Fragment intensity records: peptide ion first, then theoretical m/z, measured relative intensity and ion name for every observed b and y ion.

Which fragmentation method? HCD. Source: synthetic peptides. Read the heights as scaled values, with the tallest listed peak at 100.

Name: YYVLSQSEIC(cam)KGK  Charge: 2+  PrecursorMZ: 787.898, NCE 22
147.113 ... 4 [y1]
204.134 ... 29 [y2]
327.134 ... 100 [b2]
332.229 ... 14 [y3]
426.202 ... 82 [b3]
492.260 ... 27 [y4]
518.758 ... 6 [y9²⁺]
539.286 ... 17 [b4]
575.300 ... 35 [y10²⁺]
605.344 ... 14 [y5]
624.834 ... 79 [y11²⁺]
626.318 ... 6 [b5]
706.366 ... 21 [y12²⁺]
734.387 ... 14 [y6]
754.377 ... 8 [b6]
821.419 ... 37 [y7]
841.409 ... 4 [b7]
949.477 ... 27 [y8]
970.452 ... 5 [b8]
1036.509 ... 90 [y9]
1083.536 ... 6 [b9]
1149.593 ... 60 [y10]
1243.566 ... 3 [b10]
1248.662 ... 30 [y11]
1371.661 ... 6 [b11]

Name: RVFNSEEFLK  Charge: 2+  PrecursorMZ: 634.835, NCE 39
147.113 ... 40 [y1]
256.177 ... 3 [b2]
260.197 ... 18 [y2]
302.664 ... 1 [b5²⁺]
403.245 ... 5 [b3]
407.265 ... 5 [y3]
517.288 ... 12 [b4]
536.308 ... 2 [y4]
604.320 ... 16 [b5]
733.363 ... 44 [b6]
862.405 ... 100 [b7]
1009.474 ... 26 [b8]
1122.558 ... 4 [b9]

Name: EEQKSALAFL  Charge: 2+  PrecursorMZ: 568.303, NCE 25
132.102 ... 51 [y1]
259.092 ... 11 [b2]
279.170 ... 100 [y2]
350.207 ... 9 [y3]
429.222 ... 17 [b8²⁺]
502.756 ... 17 [b9²⁺]
673.315 ... 3 [b6]
749.456 ... 4 [y7]
786.399 ... 18 [b7]
857.436 ... 94 [b8]
877.514 ... 10 [y8]
1004.505 ... 40 [b9]

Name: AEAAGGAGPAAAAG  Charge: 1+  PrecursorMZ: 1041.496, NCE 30
147.076 ... 5 [y2]
201.087 ... 9 [b2]
272.124 ... 25 [b3]
289.151 ... 13 [y4]
343.161 ... 11 [b4]
400.183 ... 8 [b5]
457.241 ... 100 [y6]
514.262 ... 91 [y7]
528.241 ... 63 [b7]
585.263 ... 58 [b8]
642.321 ... 12 [y9]
682.315 ... 37 [b9]
699.342 ... 16 [y10]
753.353 ... 84 [b10]
770.379 ... 7 [y11]
824.390 ... 84 [b11]
895.427 ... 57 [b12]
966.464 ... 17 [b13]

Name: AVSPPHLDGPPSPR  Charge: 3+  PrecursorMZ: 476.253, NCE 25
171.113 ... 18 [b2]
258.145 ... 3 [b3]
277.158 ... 1 [y5²⁺]
456.257 ... 4 [y4]
488.254 ... 3 [y9²⁺]
536.780 ... 15 [y10²⁺]
553.309 ... 2 [y5]
585.307 ... 30 [y11²⁺]
610.331 ... 6 [y6]
628.823 ... 100 [y12²⁺]
678.357 ... 1 [y13²⁺]
725.358 ... 3 [y7]
838.442 ... 2 [y8]
975.501 ... 2 [y9]
1072.553 ... 6 [y10]

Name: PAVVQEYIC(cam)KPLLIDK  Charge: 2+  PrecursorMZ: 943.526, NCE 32
147.113 ... 9 [y1]
169.097 ... 75 [b2]
262.140 ... 21 [y2]
268.166 ... 100 [b3]
367.234 ... 30 [b4]
375.224 ... 19 [y3]
488.308 ... 12 [y4]
495.293 ... 13 [b5]
624.335 ... 18 [b6]
698.445 ... 54 [y6]
760.413 ... 4 [y12²⁺]
787.398 ... 15 [b7]
809.947 ... 10 [y13²⁺]
826.540 ... 13 [y7]
859.482 ... 6 [y14²⁺]
870.474 ... 3 [b15²⁺]
895.000 ... 4 [y15²⁺]
900.483 ... 10 [b8]
986.570 ... 25 [y8]
1060.513 ... 4 [b9]
1099.654 ... 18 [y9]
1188.608 ... 4 [b10]
1262.718 ... 25 [y10]
1391.760 ... 21 [y11]
1398.745 ... 1 [b12]
1511.829 ... 4 [b13]
1519.819 ... 21 [y12]
1618.887 ... 15 [y13]

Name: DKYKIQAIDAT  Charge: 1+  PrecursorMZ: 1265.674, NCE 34
244.129 ... 47 [b2]
306.130 ... 1 [y3]
407.193 ... 78 [b3]
419.214 ... 2 [y4]
490.251 ... 2 [y5]
535.287 ... 77 [b4]
618.309 ... 5 [y6]
648.372 ... 100 [b5]
731.393 ... 7 [y7]
776.430 ... 52 [b6]
847.467 ... 80 [b7]
859.488 ... 19 [y8]
960.551 ... 82 [b8]
1022.552 ... 7 [y9]
1075.578 ... 39 [b9]
1146.615 ... 36 [b10]
1150.647 ... 7 [y10]

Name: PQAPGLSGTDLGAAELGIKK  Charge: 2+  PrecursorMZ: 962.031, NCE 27
147.113 ... 3 [y1]
226.119 ... 41 [b2]
275.208 ... 7 [y2]
297.156 ... 90 [b3]
445.313 ... 7 [y4]
558.397 ... 5 [y5]
564.314 ... 22 [b6]
651.346 ... 8 [b7]
687.440 ... 3 [y6]
708.367 ... 5 [b8]
765.430 ... 3 [y16²⁺]
813.957 ... 100 [y17²⁺]
849.475 ... 73 [y18²⁺]
886.536 ... 12 [y9]
913.505 ... 5 [y19²⁺]
924.442 ... 14 [b10]
999.620 ... 17 [y10]
1114.647 ... 5 [y11]
1236.622 ... 3 [b14]
1272.716 ... 17 [y13]
1359.748 ... 29 [y14]
1365.664 ... 5 [b15]
1478.749 ... 3 [b16]
1529.853 ... 5 [y16]
1626.906 ... 73 [y17]
1648.854 ... 5 [b18]
1697.943 ... 14 [y18]

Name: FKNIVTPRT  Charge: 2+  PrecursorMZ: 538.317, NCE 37
120.066 ... 2 [y1]
276.171 ... 25 [b2]
373.219 ... 13 [y3]
390.214 ... 19 [b3]
464.782 ... 10 [y8²⁺]
474.267 ... 23 [y4]
503.298 ... 3 [b4]
573.336 ... 54 [y5]
686.420 ... 34 [y6]
800.466 ... 100 [b7]
928.557 ... 2 [y8]

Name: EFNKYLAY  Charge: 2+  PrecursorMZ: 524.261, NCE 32
182.081 ... 100 [y1]
253.118 ... 32 [y2]
277.118 ... 4 [b2]
391.161 ... 1 [b3]
657.361 ... 4 [y5]
682.320 ... 8 [b5]
771.404 ... 7 [y6]
795.404 ... 7 [b6]
866.441 ... 3 [b7]

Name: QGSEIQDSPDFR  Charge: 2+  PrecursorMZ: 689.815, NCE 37
175.119 ... 13 [y1]
186.087 ... 7 [b2]
273.119 ... 4 [b3]
322.187 ... 100 [y2]
402.162 ... 5 [b4]
437.214 ... 3 [y3]
534.267 ... 11 [y4]
621.299 ... 45 [y5]
736.326 ... 20 [y6]
864.385 ... 25 [y7]
942.416 ... 1 [b9]
977.469 ... 12 [y8]
1106.511 ... 4 [y9]
1193.543 ... 5 [y10]
1250.565 ... 4 [y11]

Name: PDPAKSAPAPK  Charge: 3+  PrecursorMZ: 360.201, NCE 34
147.113 ... 19 [y1]
206.631 ... 12 [y4²⁺]
213.087 ... 41 [b2]
244.166 ... 100 [y2]
310.140 ... 7 [b3]
315.203 ... 11 [y3]
381.177 ... 6 [b4]
385.232 ... 3 [y8²⁺]
412.255 ... 25 [y4]
433.758 ... 7 [y9²⁺]
483.293 ... 6 [y5]
570.325 ... 13 [y6]
698.420 ... 9 [y7]
769.457 ... 7 [y8]

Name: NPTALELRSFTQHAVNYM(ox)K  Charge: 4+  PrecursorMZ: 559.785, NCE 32
147.113 ... 33 [y1]
212.103 ... 22 [b2]
294.148 ... 13 [y2]
313.151 ... 3 [b3]
439.713 ... 30 [y7²⁺]
457.212 ... 4 [y3]
499.914 ... 7 [y12³⁺]
537.608 ... 76 [y13³⁺]
554.266 ... 4 [y9²⁺]
555.962 ... 3 [b15³⁺]
571.254 ... 26 [y4]
580.623 ... 97 [y14³⁺]
618.317 ... 100 [y15³⁺]
641.996 ... 48 [y16³⁺]
648.331 ... 12 [b17³⁺]
670.323 ... 57 [y5]
671.316 ... 28 [y11²⁺]
675.679 ... 57 [y17³⁺]
708.030 ... 10 [y18³⁺]
741.360 ... 48 [y6]
805.909 ... 3 [y13²⁺]
833.439 ... 3 [b15²⁺]
870.430 ... 9 [y14²⁺]
878.419 ... 15 [y7]
926.972 ... 8 [y15²⁺]

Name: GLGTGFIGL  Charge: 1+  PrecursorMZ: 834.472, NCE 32
171.113 ... 43 [b2]
189.123 ... 17 [y2]
228.134 ... 26 [b3]
302.207 ... 61 [y3]
329.182 ... 39 [b4]
386.203 ... 30 [b5]
449.276 ... 13 [y4]
506.297 ... 4 [y5]
533.272 ... 100 [b6]
607.345 ... 4 [y6]
646.356 ... 52 [b7]
664.366 ... 13 [y7]
703.377 ... 9 [b8]